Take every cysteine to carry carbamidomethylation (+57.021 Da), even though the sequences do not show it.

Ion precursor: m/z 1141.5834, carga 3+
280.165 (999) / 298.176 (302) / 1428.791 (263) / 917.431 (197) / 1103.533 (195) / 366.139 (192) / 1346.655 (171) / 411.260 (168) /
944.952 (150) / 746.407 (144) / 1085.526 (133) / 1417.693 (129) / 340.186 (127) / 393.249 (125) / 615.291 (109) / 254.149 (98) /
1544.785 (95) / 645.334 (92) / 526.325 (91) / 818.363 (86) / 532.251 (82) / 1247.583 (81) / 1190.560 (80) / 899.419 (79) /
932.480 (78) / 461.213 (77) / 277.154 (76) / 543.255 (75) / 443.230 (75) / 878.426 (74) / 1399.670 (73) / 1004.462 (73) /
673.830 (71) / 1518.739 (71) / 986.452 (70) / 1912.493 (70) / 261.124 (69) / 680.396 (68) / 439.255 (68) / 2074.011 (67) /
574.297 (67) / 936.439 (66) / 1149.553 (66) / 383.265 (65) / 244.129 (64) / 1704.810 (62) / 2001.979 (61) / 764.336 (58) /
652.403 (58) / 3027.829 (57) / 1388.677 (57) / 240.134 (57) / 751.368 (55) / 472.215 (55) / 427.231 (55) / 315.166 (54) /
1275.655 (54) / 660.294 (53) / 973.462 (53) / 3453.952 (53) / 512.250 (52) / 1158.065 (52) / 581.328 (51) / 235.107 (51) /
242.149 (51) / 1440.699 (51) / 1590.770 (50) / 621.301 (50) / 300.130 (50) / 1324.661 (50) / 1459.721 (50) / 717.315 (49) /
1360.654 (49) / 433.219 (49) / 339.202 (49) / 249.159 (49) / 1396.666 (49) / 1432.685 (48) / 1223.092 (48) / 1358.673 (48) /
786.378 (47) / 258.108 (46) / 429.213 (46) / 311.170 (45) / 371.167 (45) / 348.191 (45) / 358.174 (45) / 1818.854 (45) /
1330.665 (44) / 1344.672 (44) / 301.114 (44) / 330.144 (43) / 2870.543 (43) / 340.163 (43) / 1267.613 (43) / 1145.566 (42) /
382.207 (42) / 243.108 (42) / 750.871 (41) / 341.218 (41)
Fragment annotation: 242.149 -> internal-LAG, 243.108 -> internal-AGGG, 244.129 -> internal-VSG, 280.165 -> internal-PVT-H2O, 298.176 -> internal-PVT, 300.130 -> internal-ANN, 315.166 -> internal-SGVA, 358.174 -> internal-GDKG, 371.167 -> internal-ANNA, 411.260 -> y4-H2O, 526.325 -> y5, 615.291 -> b14-H2O(2+), 660.294 -> b7, 673.830 -> b15(2+), 717.315 -> b8, 750.871 -> b17-H2O(2+), 751.368 -> b17-H2O(2+) iso1, 818.363 -> b9, 899.419 -> b10-H2O, 917.431 -> b10, 936.439 -> b21-NH3(2+), 944.952 -> b21(2+), 986.452 -> b11-H2O, 1004.462 -> b11, 1085.526 -> b12-H2O, 1103.533 -> b12, 1149.553 -> b27-NH3(2+), 1158.065 -> b27(2+), 1190.560 -> b13, 1223.092 -> b28-NH3(2+), 1247.583 -> b14, 1346.655 -> b15, 1399.670 -> b16-H2O, 1417.693 -> b16, 1518.739 -> b17, 2001.979 -> b22
Putative peptide: TGNSGDKGTVSVSGVATANNALAGGGAFAISYPVTLP picked at isotope +1
Reliability: fairly confident, 85%
Next best: none
Explained intensity: 50%; From protein: Uncharacterized protein (RIL182_01434, C7GGY8); Protein positions: 139-175; Organism: Roseburia intestinalis; Measured neutral mass: 3421.728 Da (M+1 peak); Residues whose order the peaks leave open: T1-K7, A18-A21, A23-A27, F28-Y32, P33-P37

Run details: Sample from Roseburia intestinalis L1-82. Mid-exponential cultures; bead-beating lysis, TCA precipitation, SDS-PAGE cut into five slices, in-gel tryptic digestion, C18 ZipTip desalting; nanoLC-MS/MS on Q Exactive; MaxQuant label-free quantification. Sample details: strain: L1-82; genome: PRJNA30005; medium: YCFA with 0.5% glucose; time: mid-exponential phase. The proteins underwent trypsin digestion. MS2 spectra: HCD, acquired on Q Exactive.